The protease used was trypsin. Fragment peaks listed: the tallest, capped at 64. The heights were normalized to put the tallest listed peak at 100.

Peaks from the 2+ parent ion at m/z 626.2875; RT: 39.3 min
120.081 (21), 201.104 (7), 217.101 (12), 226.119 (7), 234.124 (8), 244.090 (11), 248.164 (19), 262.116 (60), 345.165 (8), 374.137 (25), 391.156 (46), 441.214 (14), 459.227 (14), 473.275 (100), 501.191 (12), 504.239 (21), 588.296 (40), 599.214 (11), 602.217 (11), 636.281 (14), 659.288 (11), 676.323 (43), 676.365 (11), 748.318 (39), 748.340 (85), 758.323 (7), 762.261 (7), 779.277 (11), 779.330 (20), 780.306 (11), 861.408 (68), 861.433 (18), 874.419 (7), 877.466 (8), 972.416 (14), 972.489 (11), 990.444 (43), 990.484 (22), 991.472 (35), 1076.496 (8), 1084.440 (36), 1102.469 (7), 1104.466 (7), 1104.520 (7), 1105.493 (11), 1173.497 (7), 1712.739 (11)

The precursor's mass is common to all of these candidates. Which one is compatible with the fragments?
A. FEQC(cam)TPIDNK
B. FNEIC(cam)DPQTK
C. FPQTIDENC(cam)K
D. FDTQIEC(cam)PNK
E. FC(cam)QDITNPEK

(B)

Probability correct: 99%
Annotation:
248.164  y2 +TK
473.275  y4 +PQ
588.296  y5 +D
748.340  y6 +C(cam)
861.408  y7 +I
990.444  y8 +E
1104.520  y9 +N
262.116  b2 +FN
391.156  b3 +E
504.239  b4 +I
374.137  b3-NH3
762.261  b6-NH3
234.124  a2
226.119  int PQ
244.090  int NE
120.081  immonium F